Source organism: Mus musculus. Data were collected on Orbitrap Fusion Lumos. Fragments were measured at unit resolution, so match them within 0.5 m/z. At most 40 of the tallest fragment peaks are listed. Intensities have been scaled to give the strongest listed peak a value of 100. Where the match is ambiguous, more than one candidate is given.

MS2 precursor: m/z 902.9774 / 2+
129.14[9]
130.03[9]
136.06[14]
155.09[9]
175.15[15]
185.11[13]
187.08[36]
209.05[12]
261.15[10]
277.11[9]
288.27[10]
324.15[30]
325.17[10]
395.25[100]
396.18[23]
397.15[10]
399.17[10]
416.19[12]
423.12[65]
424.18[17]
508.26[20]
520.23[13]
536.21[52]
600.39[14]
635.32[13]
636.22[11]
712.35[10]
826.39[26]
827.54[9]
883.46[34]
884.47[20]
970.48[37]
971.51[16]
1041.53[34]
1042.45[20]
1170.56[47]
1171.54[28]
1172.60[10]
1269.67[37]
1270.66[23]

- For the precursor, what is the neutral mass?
  First m/z − 1.00728, then × 2: 1803.940 Da.

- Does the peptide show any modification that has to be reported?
  Yes, modified as follows: cyclisation to pyroglutamate on the N-terminus.

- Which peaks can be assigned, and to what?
  y1 +R 175.15 | y2 +I 288.27 | y3 +Q 416.19 | y5 +AI 600.39 | y7 +PE 826.39 | y8 +G 883.46 | y9 +S 970.48 | y10 +A 1041.53 | y11 +E 1170.56 | y12 +V 1269.67 | b2 +(pyro)-QP 209.05 | b3 +D 324.15 | b4 +V 423.12 | b5 +I 536.21 | b6 +V 635.32 | y3-NH3 399.17 | y6-NH3 712.35 | a4 395.25 | a5 508.26 | b4 iso1 424.18 | y7 iso1 827.54 | y8 iso1 884.47 | y9 iso1 971.51 | y10 iso1 1042.45 | y11 iso1 1171.54 | y12 iso1 1270.66

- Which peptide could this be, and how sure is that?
  (pyro)-QPDVIVEASGPEAIQIR - confident, 99%